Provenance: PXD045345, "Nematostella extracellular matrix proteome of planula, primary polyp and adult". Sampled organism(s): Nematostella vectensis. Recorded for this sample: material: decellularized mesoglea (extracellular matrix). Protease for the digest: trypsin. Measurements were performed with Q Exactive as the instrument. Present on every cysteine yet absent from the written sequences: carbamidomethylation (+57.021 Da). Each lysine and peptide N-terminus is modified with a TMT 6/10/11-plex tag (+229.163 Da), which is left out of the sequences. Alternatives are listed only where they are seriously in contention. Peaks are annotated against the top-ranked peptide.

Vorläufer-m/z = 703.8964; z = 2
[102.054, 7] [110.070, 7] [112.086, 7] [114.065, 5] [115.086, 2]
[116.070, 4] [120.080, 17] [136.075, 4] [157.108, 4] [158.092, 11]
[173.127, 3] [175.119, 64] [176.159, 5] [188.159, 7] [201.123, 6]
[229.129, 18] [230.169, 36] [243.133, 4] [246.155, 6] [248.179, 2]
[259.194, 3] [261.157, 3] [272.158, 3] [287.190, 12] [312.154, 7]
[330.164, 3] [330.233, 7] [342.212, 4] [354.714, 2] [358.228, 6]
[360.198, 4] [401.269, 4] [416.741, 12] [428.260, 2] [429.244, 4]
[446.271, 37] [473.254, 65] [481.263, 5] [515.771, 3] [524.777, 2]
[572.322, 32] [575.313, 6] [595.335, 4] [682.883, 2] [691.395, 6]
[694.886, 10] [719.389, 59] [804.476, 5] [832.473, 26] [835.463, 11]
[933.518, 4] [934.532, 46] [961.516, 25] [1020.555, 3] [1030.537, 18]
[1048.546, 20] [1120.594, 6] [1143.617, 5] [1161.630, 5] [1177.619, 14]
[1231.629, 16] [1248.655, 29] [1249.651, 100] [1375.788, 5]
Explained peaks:
  175.119 y1 +R
  246.155 y2 +A
  446.271 y4 +SL
  575.313 y5 +E
  835.463 y7 +FL
  934.532 y8 +V
  1120.594 y10 +AD
  287.190 b1 +G
  358.228 b2 +A
  473.254 b3 +D
  572.322 b4 +V
  719.389 b5 +F
  832.473 b6 +L
  961.516 b7 +E
  1048.546 b8 +S
  1161.630 b9 +L
  157.108 y1-H2O
  158.092 y1-NH3
  229.129 y2-NH3
  342.212 y3-NH3
  428.260 y4-H2O
  429.244 y4-NH3
  1030.537 b8-H2O
  1143.617 b9-H2O
  259.194 a1
  330.233 a2
  691.395 a5
  804.476 a6
  933.518 a7
  1020.555 a8
  694.886 prec-H2O++
  173.127 SL-CO internal
  201.123 SL internal
  243.133 LE internal
  261.157 FL internal
  272.158 SLA internal
  312.154 LES-H2O internal
  330.164 LES internal
  102.054 Imm-E
  112.086 Imm-R-NH3
  120.080 Imm-F
  230.169 intact tag
Sequence: GADVFLESLAR
ID confidence: 99%
Modifications: only the fixed ones
Chemical formula: C60[13C]4H104N15[15N]O19
Calculated monoisotopic mass: 1405.7768 Da
Mass error: +1.0 ppm
Share of listed intensity explained: 72%
Cleavages seen: 10 of 10
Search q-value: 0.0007
Species: Nematostella vectensis